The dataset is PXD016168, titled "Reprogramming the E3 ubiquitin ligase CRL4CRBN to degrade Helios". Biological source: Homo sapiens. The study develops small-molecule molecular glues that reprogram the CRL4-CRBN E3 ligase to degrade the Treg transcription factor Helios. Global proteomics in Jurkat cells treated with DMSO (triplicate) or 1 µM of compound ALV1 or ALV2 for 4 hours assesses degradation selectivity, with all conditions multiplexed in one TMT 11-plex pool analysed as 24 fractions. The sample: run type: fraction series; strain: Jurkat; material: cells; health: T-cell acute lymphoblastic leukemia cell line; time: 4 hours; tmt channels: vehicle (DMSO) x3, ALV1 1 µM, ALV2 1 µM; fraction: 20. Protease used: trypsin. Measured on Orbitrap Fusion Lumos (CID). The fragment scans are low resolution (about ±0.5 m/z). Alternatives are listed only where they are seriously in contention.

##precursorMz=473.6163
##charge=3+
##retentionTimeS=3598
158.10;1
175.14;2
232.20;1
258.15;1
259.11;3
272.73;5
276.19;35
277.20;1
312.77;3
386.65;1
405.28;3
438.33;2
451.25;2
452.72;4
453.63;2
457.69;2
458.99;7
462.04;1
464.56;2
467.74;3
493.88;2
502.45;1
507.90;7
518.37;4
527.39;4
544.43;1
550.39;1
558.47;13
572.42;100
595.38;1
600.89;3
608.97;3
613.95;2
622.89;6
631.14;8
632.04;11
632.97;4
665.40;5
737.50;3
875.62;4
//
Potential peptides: {"[TMT6plex]-GTRPLFLETR": "very high, 99%"}
Modifications: a TMT 6/10/11-plex tag on the N-terminus
Calculated monoisotopic mass: 1417.8244 Da
Precursor mass error: +1.9 ppm
Matched intensity: 67%
Cleavages seen: 6 of 9
Source protein: Isoform 2 of Cleavage and polyadenylation specificity factor subunit 6 (CPSF6, Q16630-2)
Stretches of unproven order: G1-R3, P4-L5
Explained peaks: 175.14 [y1], 276.19 [y2], 405.28 [y3], 518.37 [y4], 665.40 [y5], 875.62 [y7], 544.43 [b3], 272.73 [b3²⁺], 572.42 [b8²⁺], 622.89 [b9²⁺], 527.39 [b3-NH3], 737.50 [b5-NH3], 467.74 [precursor-H2O³⁺]